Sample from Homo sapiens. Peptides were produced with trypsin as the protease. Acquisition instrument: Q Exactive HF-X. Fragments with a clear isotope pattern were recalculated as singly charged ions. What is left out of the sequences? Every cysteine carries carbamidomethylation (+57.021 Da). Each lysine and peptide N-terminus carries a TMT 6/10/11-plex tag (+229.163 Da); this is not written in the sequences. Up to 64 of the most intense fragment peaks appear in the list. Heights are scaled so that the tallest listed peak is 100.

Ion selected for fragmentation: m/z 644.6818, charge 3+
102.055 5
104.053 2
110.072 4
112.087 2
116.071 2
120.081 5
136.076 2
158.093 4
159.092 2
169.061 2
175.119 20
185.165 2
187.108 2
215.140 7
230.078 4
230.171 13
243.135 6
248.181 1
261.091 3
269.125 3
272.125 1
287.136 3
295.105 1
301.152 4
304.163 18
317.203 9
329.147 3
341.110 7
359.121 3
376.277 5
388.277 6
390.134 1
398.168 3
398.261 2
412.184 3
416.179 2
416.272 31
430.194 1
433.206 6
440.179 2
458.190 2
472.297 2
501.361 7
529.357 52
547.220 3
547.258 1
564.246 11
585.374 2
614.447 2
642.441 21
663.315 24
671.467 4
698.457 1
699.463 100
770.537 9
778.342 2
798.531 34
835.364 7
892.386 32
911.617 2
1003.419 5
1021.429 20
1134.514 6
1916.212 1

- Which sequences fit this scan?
  SVIIGVIEGGDVMEER
Estimated confidence: 99%

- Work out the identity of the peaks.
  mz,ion
102.055,Imm-E
104.053,Imm-M
112.087,Imm-R-NH3
158.093,y1-NH3
175.119,y1
215.140,internal IE-CO
230.078,internal GGD
230.171,intact tag
243.135,internal IE
261.091,internal ME
272.125,internal GDV
287.136,y2-NH3
304.163,y2
317.203,b1
329.147,internal GGDV
359.121,internal EGGD
388.277,a2
390.134,internal MEE
398.261,b2-H2O
416.179,y3-NH3
416.272,b2
433.206,y3
501.361,a3
529.357,b3
547.220,y4-NH3
564.246,y4
614.447,a4
642.441,b4
663.315,y5
671.467,a5
699.463,b5
770.537,a6
778.342,y6
798.531,b6
835.364,y7
892.386,y8
911.617,b7
1003.419,y9-H2O
1021.429,y9
1134.514,y10

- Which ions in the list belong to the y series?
  y1, y2, y3, y4, y5, y6, y7, y8, y9 and y10.